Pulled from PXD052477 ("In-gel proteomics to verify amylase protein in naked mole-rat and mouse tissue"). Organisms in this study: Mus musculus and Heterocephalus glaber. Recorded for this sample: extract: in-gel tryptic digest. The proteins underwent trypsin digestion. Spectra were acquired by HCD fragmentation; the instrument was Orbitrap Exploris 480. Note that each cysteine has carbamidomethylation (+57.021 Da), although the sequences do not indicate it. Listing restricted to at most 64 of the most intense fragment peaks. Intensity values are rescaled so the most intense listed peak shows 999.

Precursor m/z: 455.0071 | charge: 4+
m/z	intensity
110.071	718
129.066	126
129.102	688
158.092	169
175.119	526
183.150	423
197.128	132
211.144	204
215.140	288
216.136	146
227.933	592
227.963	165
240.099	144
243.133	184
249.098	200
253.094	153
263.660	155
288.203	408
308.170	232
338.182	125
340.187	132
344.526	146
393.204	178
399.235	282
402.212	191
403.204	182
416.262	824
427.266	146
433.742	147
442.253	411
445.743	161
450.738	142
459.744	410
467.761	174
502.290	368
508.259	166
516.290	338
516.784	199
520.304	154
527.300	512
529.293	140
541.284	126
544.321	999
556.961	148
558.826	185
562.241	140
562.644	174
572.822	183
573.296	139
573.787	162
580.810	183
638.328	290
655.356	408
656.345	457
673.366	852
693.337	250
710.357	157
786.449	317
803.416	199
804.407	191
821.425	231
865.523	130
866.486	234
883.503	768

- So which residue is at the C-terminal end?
  R = arginine.

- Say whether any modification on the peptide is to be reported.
  The answer is no.

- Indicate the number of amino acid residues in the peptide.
  Residue count: 15.

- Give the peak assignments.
  175.119  y1 +R
288.203  y2 +I
416.262  y3 +Q
544.321  y4 +Q
673.366  y5 +E
786.449  y6 +L
883.503  y7 +P
442.253  y7++
243.133  b2 +IE
508.259  b4 +QH
693.337  b6 +NA
821.425  b7 +K
467.761  b8++ +L
516.290  b9++ +P
344.526  b9+++
572.822  b10++ +L
158.092  y1-NH3
399.235  y3-NH3
527.300  y4-NH3
655.356  y5-H2O
656.345  y5-NH3
866.486  y7-NH3
433.742  y7-NH3++
803.416  b7-H2O
804.407  b7-NH3
402.212  b7-H2O++
215.140  a2
183.150  internal LP-CO
211.144  internal LP
340.187  internal PLE
427.266  internal NAKL
110.071  imm H

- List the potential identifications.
  IEQHNAKLPLEQQIR
Chance of being right: 0.99
Other candidates: none in contention